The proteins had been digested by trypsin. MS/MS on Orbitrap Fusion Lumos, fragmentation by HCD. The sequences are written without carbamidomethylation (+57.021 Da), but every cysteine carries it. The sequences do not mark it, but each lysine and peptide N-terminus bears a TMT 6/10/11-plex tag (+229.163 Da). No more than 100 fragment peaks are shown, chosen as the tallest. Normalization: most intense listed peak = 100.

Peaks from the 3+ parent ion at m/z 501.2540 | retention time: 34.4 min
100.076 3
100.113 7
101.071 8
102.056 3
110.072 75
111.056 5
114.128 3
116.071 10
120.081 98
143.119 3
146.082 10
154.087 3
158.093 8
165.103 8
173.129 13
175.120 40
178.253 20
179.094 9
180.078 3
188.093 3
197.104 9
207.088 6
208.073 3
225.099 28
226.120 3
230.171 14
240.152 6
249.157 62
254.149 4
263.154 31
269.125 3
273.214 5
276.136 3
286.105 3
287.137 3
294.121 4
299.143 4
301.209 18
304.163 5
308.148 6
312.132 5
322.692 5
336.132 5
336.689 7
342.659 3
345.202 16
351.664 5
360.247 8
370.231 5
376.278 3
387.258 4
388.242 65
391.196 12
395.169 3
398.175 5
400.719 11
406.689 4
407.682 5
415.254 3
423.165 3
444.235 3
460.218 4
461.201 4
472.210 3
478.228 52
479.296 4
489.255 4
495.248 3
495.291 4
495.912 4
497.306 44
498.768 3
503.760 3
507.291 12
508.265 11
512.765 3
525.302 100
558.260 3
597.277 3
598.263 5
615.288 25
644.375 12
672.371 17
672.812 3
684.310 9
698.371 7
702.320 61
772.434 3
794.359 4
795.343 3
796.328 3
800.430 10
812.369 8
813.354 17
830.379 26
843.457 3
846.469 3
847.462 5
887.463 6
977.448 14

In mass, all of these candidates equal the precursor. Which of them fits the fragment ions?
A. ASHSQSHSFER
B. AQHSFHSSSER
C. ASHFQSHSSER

Option C: ASHFQSHSSER.

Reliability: almost certain, 99%
Ions assigned:
175.120: y1
304.163: y2
391.196: y3
478.228: y4
615.288: y5
308.148: y5^2
702.320: y6
351.664: y6^2
830.379: y7
977.448: y8
301.209: b1
388.242: b2
525.302: b3
263.154: b3^2
672.371: b4
336.689: b4^2
800.430: b5
400.719: b5^2
887.463: b6
444.235: b6^2
512.765: b7^2
158.093: y1-NH3
287.137: y2-NH3
460.218: y4-H2O
461.201: y4-NH3
597.277: y5-H2O
598.263: y5-NH3
299.143: y5-H2O^2
684.310: y6-H2O
342.659: y6-H2O^2
812.369: y7-H2O
813.354: y7-NH3
406.689: y7-H2O^2
370.231: b2-H2O
507.291: b3-H2O
254.149: b3-H2O^2
503.760: b7-H2O^2
273.214: a1
360.247: a2
497.306: a3
644.375: a4
772.434: a5
495.248: precursor-H2O^3
197.104: int(SH-CO)
207.088: int(SH-H2O)
225.099: int(SH)
276.136: int(FQ)
294.121: int(SHS-H2O)
312.132: int(SHS)
101.071: Q immonium
102.056: E immonium
110.072: H immonium
120.081: F immonium
230.171: tag ion